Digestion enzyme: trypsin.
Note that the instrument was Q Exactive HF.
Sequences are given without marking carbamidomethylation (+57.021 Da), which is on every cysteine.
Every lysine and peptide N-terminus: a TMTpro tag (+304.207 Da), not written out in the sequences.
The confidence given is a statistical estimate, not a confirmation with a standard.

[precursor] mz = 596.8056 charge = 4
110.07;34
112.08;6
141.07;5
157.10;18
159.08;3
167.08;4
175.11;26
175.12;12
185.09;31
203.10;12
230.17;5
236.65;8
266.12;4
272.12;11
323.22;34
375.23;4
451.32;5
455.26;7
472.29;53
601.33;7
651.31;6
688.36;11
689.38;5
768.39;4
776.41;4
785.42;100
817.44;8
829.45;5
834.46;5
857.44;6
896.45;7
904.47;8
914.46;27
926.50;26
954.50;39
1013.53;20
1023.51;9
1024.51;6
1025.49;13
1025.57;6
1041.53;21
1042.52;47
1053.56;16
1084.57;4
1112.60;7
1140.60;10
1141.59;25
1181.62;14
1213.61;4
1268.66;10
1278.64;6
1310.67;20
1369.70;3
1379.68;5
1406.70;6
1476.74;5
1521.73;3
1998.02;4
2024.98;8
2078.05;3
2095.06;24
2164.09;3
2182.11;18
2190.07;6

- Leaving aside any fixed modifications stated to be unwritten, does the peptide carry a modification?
  Nope.

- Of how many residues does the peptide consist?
  The peptide has 20 residues.

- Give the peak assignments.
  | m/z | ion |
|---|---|
| 785.42 | y7 |
| 472.29 | y4 |
| 1042.52 | y9 |
| 110.07 | imm. H |
| 185.09 | int(SP) |
| 914.46 | y8 |
| 1141.59 | y10 |
| 157.10 | int(SP-CO) |
| 1025.49 | y9-NH3 |
| 175.12 | y1 |
| 688.36 | y6 |
| 236.65 | y4++ |
| 455.26 | y4-NH3 |
| 601.33 | y5 |
| 896.45 | y8-H2O |
| 1406.70 | y13 |
| 1278.64 | y11 |
| 1024.51 | y9-H2O |
| 167.08 | int(SP-H2O) |
| 768.39 | y7-NH3 |
| 375.23 | y3 |
| 266.12 | int(AGH) |
| 1521.73 | y14 |

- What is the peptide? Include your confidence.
  TTSPATDAGHVQEPSEPSLR [very high]

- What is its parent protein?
  Aminoacyl tRNA synthase complex-interacting multifunctional protein 2 (Aimp2, Q32PX2), residues 34 to 53.